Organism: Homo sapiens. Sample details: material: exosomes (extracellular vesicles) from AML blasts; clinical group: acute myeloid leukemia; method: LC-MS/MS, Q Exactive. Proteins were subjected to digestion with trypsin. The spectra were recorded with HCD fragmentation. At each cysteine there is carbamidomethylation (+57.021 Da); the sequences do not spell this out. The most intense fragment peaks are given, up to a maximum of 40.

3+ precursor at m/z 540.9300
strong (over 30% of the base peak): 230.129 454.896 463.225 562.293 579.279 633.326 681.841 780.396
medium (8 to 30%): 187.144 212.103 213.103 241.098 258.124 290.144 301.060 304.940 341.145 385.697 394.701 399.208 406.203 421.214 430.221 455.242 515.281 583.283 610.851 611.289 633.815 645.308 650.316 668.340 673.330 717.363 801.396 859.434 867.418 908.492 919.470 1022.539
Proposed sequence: WAPNENKFAVGSGSR selected as M+1 80%; alternatively WAPN(deam)ENKFAVGSGSR 5%
Taxon: Homo sapiens
Neutral mass: 1619.768 Da (M+1 peak)
Peak labels, taking the likeliest candidate: internal-PN 212.103, a2 230.129, b2 258.124, internal-PNE 341.145, y4 406.203, y13^3 454.896, y5 463.225, y6 562.293, internal-PNENK 583.283, y7 633.326, y13-NH3^2 673.330, y13^2 681.841, y14^2 717.363, y8 780.396, y9 908.492, y10 1022.539